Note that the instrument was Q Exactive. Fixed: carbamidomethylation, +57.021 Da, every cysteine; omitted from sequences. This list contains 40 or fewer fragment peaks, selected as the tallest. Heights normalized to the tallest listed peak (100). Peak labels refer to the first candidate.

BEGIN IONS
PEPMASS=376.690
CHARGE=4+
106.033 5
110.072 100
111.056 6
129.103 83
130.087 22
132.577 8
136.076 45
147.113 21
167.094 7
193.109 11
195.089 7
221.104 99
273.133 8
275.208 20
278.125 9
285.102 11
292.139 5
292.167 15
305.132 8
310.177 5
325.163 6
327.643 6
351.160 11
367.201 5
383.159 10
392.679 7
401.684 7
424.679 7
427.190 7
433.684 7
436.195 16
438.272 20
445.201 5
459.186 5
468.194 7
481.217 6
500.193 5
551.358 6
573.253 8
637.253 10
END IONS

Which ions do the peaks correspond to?
y1 = 147.113 | y2 = 275.208 | y3 = 438.272 | y4 = 551.358 | b2 = 285.102 | b5 = 500.193 | b6 = 637.253 | b7²⁺ = 383.159 | b8²⁺ = 433.684 | y1-H2O = 129.103 | y1-NH3 = 130.087 | b2-CH4SO = 221.104 | b3-CH4SO = 292.139 | b5-CH4SO = 436.195 | b6-CH4SO = 573.253 | b8-H2O²⁺ = 424.679 | b9-H2O²⁺ = 468.194 | int GH-CO = 167.094 | int GH = 195.089 | int YK = 292.167 | imm(H) = 110.072 | imm(Y) = 136.076

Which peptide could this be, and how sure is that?
* HM(ox)ASGHQTSLYKK (prob. 0.99)